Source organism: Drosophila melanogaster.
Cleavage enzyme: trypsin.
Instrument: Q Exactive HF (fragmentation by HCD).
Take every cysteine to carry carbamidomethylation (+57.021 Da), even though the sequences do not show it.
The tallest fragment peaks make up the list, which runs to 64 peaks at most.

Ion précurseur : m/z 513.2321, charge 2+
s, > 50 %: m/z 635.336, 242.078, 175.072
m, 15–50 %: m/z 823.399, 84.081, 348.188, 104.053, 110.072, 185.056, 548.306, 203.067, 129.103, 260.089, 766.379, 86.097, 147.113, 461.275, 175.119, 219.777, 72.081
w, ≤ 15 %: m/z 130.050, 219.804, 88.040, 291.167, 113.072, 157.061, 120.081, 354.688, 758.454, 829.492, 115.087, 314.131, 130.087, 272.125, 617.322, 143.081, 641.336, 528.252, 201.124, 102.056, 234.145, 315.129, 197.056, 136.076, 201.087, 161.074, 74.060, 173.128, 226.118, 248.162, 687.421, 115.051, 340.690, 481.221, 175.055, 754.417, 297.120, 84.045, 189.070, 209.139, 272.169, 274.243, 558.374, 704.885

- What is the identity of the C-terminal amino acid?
  K = lysine.

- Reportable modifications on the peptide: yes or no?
  No reportable modification.

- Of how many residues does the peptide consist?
  The peptide is 11 residues long.

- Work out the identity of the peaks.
  imm K-NH3 84.081 | imm L/I 86.097 | a1 88.040 | imm M 104.053 | GG internal 115.051 | y1-H2O 129.103 | y1-NH3 130.087 | y1 147.113 | GM-CO internal 161.074 | SL-CO internal 173.128 | a2 175.072 | b2-H2O 185.056 | GM internal 189.070 | SL internal 201.124 | b2 203.067 | y2 234.145 | b3-H2O 242.078 | b3 260.089 | y3 291.167 | y4 348.188 | y5 461.275 | y6 548.306 | y7-H2O 617.322 | y7 635.336 | y8 766.379 | y9 823.399

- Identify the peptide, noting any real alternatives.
  #1 DSGMSSLGGSK | 99%

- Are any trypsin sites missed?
  None.

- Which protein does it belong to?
  Mitochondrial import receptor subunit TOM22 homolog (mge, Q9VZL1), residues 13 to 23.